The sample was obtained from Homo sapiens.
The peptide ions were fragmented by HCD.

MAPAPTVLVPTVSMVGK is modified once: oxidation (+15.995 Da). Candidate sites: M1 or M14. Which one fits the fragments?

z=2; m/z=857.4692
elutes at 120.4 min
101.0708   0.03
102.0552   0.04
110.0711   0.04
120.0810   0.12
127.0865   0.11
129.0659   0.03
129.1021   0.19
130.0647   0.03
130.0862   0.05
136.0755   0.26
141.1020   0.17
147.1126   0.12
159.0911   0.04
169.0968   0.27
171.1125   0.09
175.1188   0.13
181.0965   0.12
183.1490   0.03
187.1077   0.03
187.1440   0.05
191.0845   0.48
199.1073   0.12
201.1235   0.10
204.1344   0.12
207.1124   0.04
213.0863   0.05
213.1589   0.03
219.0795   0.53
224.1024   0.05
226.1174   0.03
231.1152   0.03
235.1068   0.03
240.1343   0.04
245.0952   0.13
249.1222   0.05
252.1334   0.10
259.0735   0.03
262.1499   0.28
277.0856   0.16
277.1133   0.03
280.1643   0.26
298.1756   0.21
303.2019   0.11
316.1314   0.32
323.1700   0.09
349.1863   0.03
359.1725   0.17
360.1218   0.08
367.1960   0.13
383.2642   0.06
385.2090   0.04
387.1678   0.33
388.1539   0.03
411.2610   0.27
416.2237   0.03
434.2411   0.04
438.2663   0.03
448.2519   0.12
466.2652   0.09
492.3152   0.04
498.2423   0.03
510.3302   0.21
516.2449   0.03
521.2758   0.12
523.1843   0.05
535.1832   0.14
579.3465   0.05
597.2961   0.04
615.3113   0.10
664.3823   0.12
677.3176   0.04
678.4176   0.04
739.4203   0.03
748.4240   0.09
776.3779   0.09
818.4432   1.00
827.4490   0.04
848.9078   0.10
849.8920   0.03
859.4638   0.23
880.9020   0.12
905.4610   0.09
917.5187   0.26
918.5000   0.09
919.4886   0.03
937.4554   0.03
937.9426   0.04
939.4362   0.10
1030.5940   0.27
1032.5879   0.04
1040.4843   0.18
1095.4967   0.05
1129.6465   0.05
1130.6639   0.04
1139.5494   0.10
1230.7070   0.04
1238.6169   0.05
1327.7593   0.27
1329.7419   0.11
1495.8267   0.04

Site: M1. Peptide: M[Oxidation]APAPTVLVPTVSMVGK. With the modification on M1 there is a fit to b2 at 219.0795, b4 at 387.1678 and y8 at 818.4432; with it on M14 there is not.

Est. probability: 0.99
Fragment annotation: 147.1126 = y1 +K; 204.1344 = y2 +G; 303.2019 = y3 +V; 434.2411 = y4 +M; 521.2758 = y5 +S; 818.4432 = y8 +PTV; 917.5187 = y9 +V; 1030.5940 = y10 +L; 1129.6465 = y11 +V; 1230.7070 = y12 +T; 1327.7593 = y13 +P; 664.3823 = y13++; 748.4240 = y15++ +PA; 219.0795 = b2 +M[Oxidation]A; 316.1314 = b3 +P; 387.1678 = b4 +A; 129.1021 = y1-H2O; 130.0862 = y1-NH3; 187.1077 = y2-NH3; 739.4203 = y15-H2O++; 252.1334 = b3-CH4SO; 323.1700 = b4-CH4SO; 191.0845 = a2; 359.1725 = a4; 240.1343 = int. APA; 280.1643 = int. PTV-H2O; 298.1756 = int. PTV; 367.1960 = int. PAPT; 385.2090 = int. PTVS; 411.2610 = int. PTVL; 466.2652 = int. PAPTV; 510.3302 = int. PTVLV; 516.2449 = int. PTVSM; 579.3465 = int. PAPTVL; 615.3113 = int. PTVSMV